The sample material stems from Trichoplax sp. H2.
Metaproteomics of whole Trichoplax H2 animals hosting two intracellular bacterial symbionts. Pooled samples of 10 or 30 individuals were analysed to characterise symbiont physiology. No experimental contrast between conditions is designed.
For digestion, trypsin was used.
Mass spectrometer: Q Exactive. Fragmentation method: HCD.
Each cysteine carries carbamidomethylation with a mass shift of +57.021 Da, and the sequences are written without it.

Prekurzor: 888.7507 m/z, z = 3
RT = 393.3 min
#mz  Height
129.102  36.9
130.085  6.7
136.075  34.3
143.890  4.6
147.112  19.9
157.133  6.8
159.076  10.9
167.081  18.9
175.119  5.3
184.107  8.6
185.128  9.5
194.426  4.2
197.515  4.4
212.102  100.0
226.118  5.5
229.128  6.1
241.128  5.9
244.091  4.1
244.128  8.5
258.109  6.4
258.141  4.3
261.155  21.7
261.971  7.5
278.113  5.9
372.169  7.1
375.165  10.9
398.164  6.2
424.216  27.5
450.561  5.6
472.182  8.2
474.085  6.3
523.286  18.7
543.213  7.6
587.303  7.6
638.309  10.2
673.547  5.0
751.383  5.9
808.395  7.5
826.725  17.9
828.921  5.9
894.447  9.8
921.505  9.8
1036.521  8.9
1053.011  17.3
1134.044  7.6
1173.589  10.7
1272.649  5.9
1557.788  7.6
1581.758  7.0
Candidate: DAPNYGGAMMVDAVVHDGLIDVYNK
Confidence: almost certain, 99%
Error: -2.1 ppm; Share of listed intensity explained: 73%; Cleavages seen: 15 of 24; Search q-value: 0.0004; Order not fixed by the main ion series: D1-A2, P3-N4, Y5-M9, D12-V14, G18-L19
Matched peaks: 212.10 is int. PN, 129.10 is y1-H2O+, 136.08 is immonium Y, 424.22 is y3+, 261.16 is y2+, 147.11 is y1+, 523.29 is y4+, 826.73 is y23+++, 159.08 is a2+, 375.17 is int. PNY, 1173.59 is y10+, 638.31 is y5+, 894.45 is y16++, 921.51 is y8+, 1036.52 is y9+, 184.11 is int. PN-CO, 244.13 is y2-NH3+, 1557.79 is y14+, 587.30 is y10++, 1134.04 is y21++, 543.21 is b5-H2O+, 130.09 is y1-NH3+, 398.16 is b4+, 278.11 is int. NY, 828.92 is y15++, 751.38 is y6+, 1272.65 is y11+